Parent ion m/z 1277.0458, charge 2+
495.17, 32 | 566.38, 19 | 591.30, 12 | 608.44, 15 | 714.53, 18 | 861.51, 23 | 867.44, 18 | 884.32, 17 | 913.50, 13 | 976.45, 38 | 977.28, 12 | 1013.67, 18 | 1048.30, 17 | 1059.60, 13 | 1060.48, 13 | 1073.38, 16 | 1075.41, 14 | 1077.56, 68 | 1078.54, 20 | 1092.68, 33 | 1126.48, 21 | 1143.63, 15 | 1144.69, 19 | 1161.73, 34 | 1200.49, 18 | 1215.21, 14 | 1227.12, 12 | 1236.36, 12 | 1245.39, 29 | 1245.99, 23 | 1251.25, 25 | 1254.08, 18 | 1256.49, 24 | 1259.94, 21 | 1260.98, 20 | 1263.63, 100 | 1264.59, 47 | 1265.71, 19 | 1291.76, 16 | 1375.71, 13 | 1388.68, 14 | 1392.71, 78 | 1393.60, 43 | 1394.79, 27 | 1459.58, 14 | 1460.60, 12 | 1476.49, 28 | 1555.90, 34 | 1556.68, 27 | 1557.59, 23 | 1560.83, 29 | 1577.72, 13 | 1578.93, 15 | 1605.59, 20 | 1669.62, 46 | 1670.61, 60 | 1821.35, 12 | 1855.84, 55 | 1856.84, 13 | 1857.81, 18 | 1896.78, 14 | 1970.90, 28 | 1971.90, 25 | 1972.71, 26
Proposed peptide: ANLAAAADGENYEWTDM[Oxidation]YEGFAK, probability 99%
Modifications: oxidation on M17 | Elemental formula: C112H157N27O40S | Precursor error: -1.2 ppm | Matched intensity: 53% | Organism: Butyrivibrio fibrisolvens | Residues the ladder does not order: A1-A4, G9-E10, Y18-K23
Marked peaks:
- 1263.63: y10
- 1392.71: y11
- 1077.56: y9
- 1855.84: y15
- 1264.59: y10 isotope
- 1669.62: y13
- 1393.60: y11 isotope
- 976.45: y8
- 1555.90: y12
- 1161.73: b12
- 1092.68: y19++
- 1560.83: b15-NH3
- 1970.90: y16
- 1971.90: y16 isotope
- 861.51: y7
- 1078.54: y9 isotope
- 566.38: b7-NH3
- 867.44: b10-NH3
- 714.53: y6
- 1143.63: b12-H2O
- 1577.72: b15
- 1059.60: y9-H2O
- 1060.48: y9-NH3
- 1856.84: y15 isotope
- 1375.71: y11-NH3
- 977.28: y8 isotope

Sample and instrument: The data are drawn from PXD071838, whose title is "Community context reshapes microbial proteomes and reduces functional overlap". Pellets sonicated, supernatant proteins enriched with StrataClean beads; SDS-PAGE lanes cut and in-gel digested (pairwise pellets: S-Trap plus basic pH RP fractionation). C18 nanoLC 100 min gradient, CID on LTQ Orbitrap, Orbitrap Velos Pro or Orbitrap Elite. Digested with trypsin. The peptide ions were fragmented by CID. The fragment scans are low resolution (about ±0.5 m/z).